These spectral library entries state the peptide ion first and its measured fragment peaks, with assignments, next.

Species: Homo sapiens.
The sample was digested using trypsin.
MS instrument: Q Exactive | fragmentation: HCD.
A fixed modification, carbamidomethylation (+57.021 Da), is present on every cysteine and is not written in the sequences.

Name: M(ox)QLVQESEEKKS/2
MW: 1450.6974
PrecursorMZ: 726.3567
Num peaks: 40
129.102 81
165.069 44
185.165 18
186.124 47
212.103 22 b2-CH4SO
234.144 20 y2
240.134 13
257.197 11
259.074 13 b2-NH3
276.101 76 b2
325.187 26 b3-CH4SO
362.240 19 y3
389.185 87 b3
425.111 23
437.111 11
442.138 12
454.127 11
455.121 22
488.253 22 b4
496.185 30
524.179 46
525.174 13
554.213 13
581.201 27
598.215 14
599.212 31
620.828 11
694.356 23 p-CH4SO++
707.357 15 y6
708.296 21
709.294 100
830.386 31
836.399 17 y7
946.444 10 y8-H2O
947.432 23 y8-NH3
958.482 18
964.456 43 y8
1055.534 66
1063.523 55 y9
1176.609 41 y10
Match probability: 0.99

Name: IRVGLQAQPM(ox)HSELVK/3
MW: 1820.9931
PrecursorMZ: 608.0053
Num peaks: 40
101.071 41 immonium Q
102.055 14 immonium E
110.072 35 immonium H
120.081 59
129.102 100 y1-H2O
130.086 36 y1-NH3
136.076 33
147.113 56 y1
173.128 21
175.119 30
197.128 12
201.123 16
219.149 34
249.159 16
288.203 22
301.187 39
303.873 14
334.216 18 b6++
478.747 31 y8++
539.363 18 b5
545.303 38
567.312 12
586.670 11 p-CH4SO+++
587.006 14 p-CH4SO+++ iso1
623.334 16
628.337 11
667.424 35 b6
679.874 18
692.340 14
710.465 16 a7
712.397 17 y6
723.865 12 b13-NH3++
732.375 29 b13++
738.461 42 b7
788.914 17 b14++
809.451 12
866.520 45 b8
892.490 46 y8-CH4SO
938.447 17
956.484 48 y8
Match probability: 0.99